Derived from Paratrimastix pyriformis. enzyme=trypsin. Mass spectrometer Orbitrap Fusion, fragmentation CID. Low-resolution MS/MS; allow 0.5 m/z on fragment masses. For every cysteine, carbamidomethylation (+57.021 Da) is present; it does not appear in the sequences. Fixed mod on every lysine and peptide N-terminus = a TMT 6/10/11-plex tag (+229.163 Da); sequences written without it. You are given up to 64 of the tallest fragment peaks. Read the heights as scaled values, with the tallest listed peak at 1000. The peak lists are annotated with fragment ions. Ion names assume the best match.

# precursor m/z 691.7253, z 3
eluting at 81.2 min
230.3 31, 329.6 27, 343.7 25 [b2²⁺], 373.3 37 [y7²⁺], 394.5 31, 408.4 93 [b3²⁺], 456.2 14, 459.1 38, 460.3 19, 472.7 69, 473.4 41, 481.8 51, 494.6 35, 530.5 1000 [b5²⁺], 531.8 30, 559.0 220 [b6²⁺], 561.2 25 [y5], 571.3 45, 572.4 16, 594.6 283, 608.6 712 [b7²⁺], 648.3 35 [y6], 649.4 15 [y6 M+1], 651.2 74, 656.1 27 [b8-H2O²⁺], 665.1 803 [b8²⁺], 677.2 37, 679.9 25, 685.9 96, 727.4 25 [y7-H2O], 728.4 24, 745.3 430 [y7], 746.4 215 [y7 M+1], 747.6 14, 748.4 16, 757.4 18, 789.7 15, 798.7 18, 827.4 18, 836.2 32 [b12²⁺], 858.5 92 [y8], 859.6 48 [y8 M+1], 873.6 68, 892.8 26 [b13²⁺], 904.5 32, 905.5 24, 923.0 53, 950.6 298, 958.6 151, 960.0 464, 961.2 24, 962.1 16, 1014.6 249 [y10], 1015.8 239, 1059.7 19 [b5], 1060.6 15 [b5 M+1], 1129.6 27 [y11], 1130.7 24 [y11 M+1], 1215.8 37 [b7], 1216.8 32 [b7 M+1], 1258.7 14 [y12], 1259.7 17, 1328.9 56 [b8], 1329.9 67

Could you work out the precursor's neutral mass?
Neutral mass = 3 × (m/z − 1.00728) = 2072.154 Da.

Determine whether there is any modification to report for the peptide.
No.

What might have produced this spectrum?
VKEEDGVIPSTGIDR
Confidence: firm
Not ruled out: -

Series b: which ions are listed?
b2, b3, b5, b6, b7, b8, b12 and b13.

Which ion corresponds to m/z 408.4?
m/z 408.4 is assigned as b3²⁺, that is, the first 3 residues (VKE), charge 2+.

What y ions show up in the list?
y5, y6, y7, y8, y10, y11 and y12.

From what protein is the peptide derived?
Coatomer subunit gamma (PAPYR_2264, A0ABQ8UPY7), residues 86 to 100.